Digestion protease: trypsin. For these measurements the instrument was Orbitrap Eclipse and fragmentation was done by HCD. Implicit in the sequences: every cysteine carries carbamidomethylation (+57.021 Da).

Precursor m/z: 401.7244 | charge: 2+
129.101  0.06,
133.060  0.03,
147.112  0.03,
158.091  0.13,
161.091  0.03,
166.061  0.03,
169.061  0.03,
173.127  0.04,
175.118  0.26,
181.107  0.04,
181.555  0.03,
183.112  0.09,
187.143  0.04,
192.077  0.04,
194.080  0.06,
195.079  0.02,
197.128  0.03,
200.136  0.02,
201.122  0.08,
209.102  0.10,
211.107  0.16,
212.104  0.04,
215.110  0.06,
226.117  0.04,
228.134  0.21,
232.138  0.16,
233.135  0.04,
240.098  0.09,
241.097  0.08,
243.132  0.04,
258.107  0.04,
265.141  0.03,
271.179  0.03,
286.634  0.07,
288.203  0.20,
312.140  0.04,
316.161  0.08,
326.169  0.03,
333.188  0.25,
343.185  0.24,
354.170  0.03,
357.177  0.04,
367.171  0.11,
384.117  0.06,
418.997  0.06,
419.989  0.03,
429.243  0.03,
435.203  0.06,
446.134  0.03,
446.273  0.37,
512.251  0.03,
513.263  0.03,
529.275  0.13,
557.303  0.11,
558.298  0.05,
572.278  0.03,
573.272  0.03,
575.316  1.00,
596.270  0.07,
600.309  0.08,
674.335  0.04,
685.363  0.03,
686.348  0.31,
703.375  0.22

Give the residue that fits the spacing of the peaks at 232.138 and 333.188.
Difference 101.050, in line with threonine (T) (residue mass 101.048).

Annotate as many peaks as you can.
158.091 = y(1)-NH3+, 175.118 = y(1)+, 200.136 = a(2)+, 211.107 = b(2)-NH3+, 215.110 = y(2)-NH3+, 228.134 = b(2)+, 232.138 = y(2)+, 240.098 = int. QE-H2O, 243.132 = int. EL, 258.107 = int. QE, 316.161 = y(3)-NH3+, 333.188 = y(3)+, 343.185 = y(6)-H2O++, 357.177 = b(3)+, 429.243 = y(4)-NH3+, 446.273 = y(4)+, 557.303 = y(5)-H2O+, 575.316 = y(5)+, 685.363 = y(6)-H2O+, 686.348 = y(6)-NH3+, 703.375 = y(6)+

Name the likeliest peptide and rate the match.
VQELTGR
P(correct): 99%
Not ruled out: none

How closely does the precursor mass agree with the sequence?
Expected m/z 401.7245; deviation -0.3 ppm.

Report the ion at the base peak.
The peak at m/z 575.316 comes from y(5)+, that is, the last 5 residues (ELTGR), charge 1+.

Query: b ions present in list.
b2 and b3.

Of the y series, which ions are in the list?
y1, y2, y3, y4, y5 and y6.